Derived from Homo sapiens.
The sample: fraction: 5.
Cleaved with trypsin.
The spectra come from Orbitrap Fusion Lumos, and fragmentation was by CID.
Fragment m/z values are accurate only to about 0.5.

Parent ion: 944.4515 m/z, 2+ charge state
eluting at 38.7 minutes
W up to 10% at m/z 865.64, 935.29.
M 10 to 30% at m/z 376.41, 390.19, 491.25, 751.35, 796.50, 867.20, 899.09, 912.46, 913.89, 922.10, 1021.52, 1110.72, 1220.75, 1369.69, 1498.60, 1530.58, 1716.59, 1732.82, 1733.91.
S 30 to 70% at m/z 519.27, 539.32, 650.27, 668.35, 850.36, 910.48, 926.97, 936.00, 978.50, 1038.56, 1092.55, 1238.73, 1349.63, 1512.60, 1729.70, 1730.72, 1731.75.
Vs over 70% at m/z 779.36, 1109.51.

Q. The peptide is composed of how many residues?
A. Peptide length = 11 residues.

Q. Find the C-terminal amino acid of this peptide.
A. Lysine (K).

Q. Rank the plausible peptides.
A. [TMT6plex]-C[Carbamidomethyl]EMEAQNQEYK[TMT6plex] 99%

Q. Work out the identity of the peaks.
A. y1 (376.41), b1 (390.19), a2 (491.25), b2 (519.27), y2 (539.32), b3 (650.27), y3 (668.35), a4 (751.35), b4 (779.36), y4 (796.50), b5 (850.36), y5 (910.48), prec-H2O++ (935.29), b6 (978.50), y6-NH3 (1021.52), y6 (1038.56), b7 (1092.55), y7 (1109.51), b8 or y8-H2O (1220.75), y8 (1238.73), b9 (1349.63), y9 (1369.69), y10 (1498.60), b10 (1512.60)

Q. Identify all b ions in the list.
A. b1, b2, b3, b4, b5, b6, b7, b9 and b10.

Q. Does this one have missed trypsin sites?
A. Zero missed sites.